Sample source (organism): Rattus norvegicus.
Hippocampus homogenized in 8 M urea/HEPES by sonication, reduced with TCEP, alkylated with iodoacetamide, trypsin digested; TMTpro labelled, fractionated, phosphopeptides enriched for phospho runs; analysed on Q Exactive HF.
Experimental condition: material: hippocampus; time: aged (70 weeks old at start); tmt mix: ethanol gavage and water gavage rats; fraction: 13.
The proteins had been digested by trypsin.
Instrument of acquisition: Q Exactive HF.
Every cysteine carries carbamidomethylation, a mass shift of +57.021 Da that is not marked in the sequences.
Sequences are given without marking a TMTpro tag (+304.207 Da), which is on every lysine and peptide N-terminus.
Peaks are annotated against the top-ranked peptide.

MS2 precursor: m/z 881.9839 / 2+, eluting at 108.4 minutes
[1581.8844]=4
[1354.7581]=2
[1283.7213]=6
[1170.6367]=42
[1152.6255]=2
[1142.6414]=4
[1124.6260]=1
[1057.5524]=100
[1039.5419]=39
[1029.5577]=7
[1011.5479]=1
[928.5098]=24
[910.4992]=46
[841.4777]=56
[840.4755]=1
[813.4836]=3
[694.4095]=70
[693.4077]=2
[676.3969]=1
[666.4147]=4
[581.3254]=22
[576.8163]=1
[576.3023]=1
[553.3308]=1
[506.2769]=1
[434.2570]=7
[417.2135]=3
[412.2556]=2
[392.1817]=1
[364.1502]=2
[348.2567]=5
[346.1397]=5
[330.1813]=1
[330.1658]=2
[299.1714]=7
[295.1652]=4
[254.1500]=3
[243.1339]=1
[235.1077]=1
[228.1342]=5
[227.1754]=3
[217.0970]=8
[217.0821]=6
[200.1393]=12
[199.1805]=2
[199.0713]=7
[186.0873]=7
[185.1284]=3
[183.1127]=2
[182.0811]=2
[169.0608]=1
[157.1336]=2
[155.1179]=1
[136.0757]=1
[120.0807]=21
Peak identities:
- y1 +Y, 182.0811
- y2 +L, 295.1652
- b1 +E, 434.2570
- b2 +F, 581.3254
- b3 +I, 694.4095
- b4 +F, 841.4777
- b5 +S, 928.5098
- b6 +E, 1057.5524
- b7 +L, 1170.6367
- b8 +L, 1283.7213
- b9 +A, 1354.7581
- b11 +NL, 1581.8844
- y3-NH3, 392.1817
- y5-NH3, 576.3023
- b3-H2O, 676.3969
- b5-H2O, 910.4992
- b6-H2O, 1039.5419
- b7-H2O, 1152.6255
- a2, 553.3308
- a3, 666.4147
- a4, 813.4836
- a6, 1029.5577
- a7, 1142.6414
- LA-CO internal, 157.1336
- LA internal, 185.1284
- AN internal, 186.0873
- SE-H2O internal, 199.0713
- LL-CO internal, 199.1805
- NL-CO internal, 200.1393
- SE internal, 217.0821
- FS-H2O internal, 217.0970
- LL internal, 227.1754
- NL internal, 228.1342
- FS internal, 235.1077
- EL internal, 243.1339
- LAN internal, 299.1714
- SEL internal, 330.1658
- FSE-H2O internal, 346.1397
- FSE internal, 364.1502
- LLAN internal, 412.2556
- imm F, 120.0807
- imm Y, 136.0757
Candidates, best first:
1. EFIFSELLANLY - high
Chemical formula: C79[13C]7H128N14[15N]2O23 | Calculated mass: 1761.9514 Da | Precursor mass error: +1.1 ppm | Cleavages seen: 11 of 11 | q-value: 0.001 | Protein: Dynamin-1 (Dnm1, P21575) | Species: Rattus norvegicus | Neutral mass: 1761.953 Da | Specificity: one end was not made by the enzyme